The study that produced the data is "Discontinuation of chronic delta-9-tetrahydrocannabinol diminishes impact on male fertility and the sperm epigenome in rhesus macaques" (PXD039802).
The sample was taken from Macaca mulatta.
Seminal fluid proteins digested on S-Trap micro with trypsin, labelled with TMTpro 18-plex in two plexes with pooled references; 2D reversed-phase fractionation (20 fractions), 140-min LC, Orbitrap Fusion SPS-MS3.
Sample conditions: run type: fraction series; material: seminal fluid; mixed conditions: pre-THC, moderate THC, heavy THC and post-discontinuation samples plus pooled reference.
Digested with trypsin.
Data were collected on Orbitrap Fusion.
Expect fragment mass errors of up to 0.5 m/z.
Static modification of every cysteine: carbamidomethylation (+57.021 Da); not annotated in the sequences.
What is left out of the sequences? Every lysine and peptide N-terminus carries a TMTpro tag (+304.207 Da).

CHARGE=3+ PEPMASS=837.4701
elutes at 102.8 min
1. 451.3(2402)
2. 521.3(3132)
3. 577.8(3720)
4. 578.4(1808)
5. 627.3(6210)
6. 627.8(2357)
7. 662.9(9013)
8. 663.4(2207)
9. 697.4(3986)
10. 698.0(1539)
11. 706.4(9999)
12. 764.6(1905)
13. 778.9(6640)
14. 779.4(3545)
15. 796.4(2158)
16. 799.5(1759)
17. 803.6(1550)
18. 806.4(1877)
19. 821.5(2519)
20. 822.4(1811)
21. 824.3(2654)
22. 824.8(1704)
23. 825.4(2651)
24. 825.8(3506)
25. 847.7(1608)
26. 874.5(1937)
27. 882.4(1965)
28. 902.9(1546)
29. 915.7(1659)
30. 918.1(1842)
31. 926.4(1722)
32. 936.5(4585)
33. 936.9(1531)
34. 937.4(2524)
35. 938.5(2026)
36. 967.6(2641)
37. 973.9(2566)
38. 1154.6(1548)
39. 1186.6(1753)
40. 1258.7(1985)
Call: EIPGGALVLVASYDDPGTK
ID confidence: 0.90
Mods: only the fixed ones | Chemical formula: C101[13C]14H186N22[15N]4O35 | Explained intensity: 50% | Cleavages seen: 8 of 18 | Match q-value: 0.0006 | Precursor neutral mass: 2509.388 Da
Interpreted peaks: y1 = 451.3 | b8^2 = 521.3 | b9^2 = 577.8 | b10^2 = 627.3 | b11^2 = 662.9 | b12-18^2 = 697.4 | y4 = 706.4 | b13-18^2 = 778.9 | y5 = 821.5 | b15^2 = 902.9 | y6 = 936.5 | b9 = 1154.6 | y8 = 1186.6